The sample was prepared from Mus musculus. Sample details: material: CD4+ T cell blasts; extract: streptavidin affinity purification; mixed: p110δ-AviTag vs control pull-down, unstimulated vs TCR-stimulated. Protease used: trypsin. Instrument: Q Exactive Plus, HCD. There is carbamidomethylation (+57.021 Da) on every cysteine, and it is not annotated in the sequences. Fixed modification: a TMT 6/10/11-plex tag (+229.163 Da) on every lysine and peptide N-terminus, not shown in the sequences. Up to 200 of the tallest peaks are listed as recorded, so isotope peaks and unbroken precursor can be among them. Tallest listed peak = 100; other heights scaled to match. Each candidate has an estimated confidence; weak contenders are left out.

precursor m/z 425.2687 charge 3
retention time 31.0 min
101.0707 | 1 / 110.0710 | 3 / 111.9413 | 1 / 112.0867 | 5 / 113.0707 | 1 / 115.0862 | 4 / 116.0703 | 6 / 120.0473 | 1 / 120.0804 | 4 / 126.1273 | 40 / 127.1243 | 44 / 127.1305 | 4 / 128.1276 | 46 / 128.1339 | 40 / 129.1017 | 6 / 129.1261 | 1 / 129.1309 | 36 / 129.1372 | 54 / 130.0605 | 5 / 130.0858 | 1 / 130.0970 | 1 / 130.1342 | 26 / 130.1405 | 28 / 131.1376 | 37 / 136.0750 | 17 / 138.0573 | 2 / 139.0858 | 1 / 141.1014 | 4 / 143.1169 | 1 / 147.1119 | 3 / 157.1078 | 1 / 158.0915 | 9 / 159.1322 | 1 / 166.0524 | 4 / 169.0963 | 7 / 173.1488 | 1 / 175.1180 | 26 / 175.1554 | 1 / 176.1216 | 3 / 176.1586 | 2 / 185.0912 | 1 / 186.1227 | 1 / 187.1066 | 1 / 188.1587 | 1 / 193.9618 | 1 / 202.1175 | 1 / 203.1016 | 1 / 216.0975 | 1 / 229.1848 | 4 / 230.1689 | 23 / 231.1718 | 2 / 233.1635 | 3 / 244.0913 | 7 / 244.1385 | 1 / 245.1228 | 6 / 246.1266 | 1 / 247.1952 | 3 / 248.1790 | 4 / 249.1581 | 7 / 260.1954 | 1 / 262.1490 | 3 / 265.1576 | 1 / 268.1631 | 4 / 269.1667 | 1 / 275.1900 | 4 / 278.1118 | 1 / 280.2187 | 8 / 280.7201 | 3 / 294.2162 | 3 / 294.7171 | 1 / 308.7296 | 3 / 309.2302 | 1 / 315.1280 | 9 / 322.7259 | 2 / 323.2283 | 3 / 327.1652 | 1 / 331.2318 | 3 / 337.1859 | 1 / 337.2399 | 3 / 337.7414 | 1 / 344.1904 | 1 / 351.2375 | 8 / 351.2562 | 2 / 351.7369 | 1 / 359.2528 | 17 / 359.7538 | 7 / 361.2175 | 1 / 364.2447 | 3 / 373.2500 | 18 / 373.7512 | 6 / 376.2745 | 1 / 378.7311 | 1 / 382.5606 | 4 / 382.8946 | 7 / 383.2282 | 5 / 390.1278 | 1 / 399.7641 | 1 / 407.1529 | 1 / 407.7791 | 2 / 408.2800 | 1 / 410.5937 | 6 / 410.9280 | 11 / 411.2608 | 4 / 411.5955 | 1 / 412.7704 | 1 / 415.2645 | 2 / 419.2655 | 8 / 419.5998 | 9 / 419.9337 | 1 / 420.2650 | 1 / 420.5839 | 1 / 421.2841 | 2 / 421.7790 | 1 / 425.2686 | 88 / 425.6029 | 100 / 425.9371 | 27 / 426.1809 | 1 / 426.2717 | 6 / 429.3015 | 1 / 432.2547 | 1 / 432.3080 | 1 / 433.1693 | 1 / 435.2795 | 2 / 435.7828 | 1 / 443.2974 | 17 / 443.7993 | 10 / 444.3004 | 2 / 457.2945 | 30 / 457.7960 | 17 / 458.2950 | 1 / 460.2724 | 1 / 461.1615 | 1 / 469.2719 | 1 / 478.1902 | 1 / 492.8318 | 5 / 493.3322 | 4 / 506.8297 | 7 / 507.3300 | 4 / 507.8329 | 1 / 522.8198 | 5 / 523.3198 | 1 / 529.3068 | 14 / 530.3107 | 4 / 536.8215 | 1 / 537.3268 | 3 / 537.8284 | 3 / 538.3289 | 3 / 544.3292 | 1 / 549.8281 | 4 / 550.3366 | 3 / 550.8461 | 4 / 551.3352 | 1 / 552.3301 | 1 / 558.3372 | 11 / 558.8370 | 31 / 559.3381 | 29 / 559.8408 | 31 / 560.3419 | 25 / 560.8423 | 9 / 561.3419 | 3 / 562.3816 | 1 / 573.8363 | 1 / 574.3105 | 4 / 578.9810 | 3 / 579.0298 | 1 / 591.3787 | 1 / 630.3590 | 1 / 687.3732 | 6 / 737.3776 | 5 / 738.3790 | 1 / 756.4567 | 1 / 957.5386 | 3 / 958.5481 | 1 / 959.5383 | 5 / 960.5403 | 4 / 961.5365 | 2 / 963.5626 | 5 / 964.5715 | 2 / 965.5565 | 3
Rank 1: KGTPAVSR, 99%
Modified residues: only the fixed ones; Monoisotopic mass: 1272.7920 Da; Precursor mass error: -6.0 ppm; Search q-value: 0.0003; Order not shown by the fragments: none
Assignments:
175.1180	y1
262.1490	y2
361.2175	y3
432.2547	y4
529.3068	y5
265.1576	y5++
630.3590	y6
687.3732	y7
344.1904	y7++
294.2162	b1++
322.7259	b2++
373.2500	b3++
421.7790	b4++
457.2945	b5++
506.8297	b6++
157.1078	y1-H2O
158.0915	y1-NH3
244.1385	y2-H2O
245.1228	y2-NH3
364.2447	b3-H2O++
412.7704	b4-H2O++
419.2655	p-H2O+++
425.2686	p+++
268.1631	internal PAV
327.1652	internal GTPA
112.0867	imm(R-NH3)
230.1689	whole tag
126.1273	reporter ion
127.1243	reporter ion
127.1305	reporter ion
128.1276	reporter ion
128.1339	reporter ion
129.1261	reporter ion
129.1309	reporter ion
129.1372	reporter ion
130.1342	reporter ion
130.1405	reporter ion
131.1376	reporter ion
176.1216	y1 13C
231.1718	whole tag 13C
246.1266	y2-NH3 13C
269.1667	internal PAV 13C
294.7171	b1++ 13C
373.7512	b3++ 13C
419.5998	p-H2O+++ 13C
419.9337	p-H2O+++ 13C2
420.2650	p-H2O+++ 13C3
425.6029	p+++ 13C
425.9371	p+++ 13C2
426.2717	p+++ 13C3
457.7960	b5++ 13C
458.2950	b5++ 13C2
507.3300	b6++ 13C
507.8329	b6++ 13C2
530.3107	y5 13C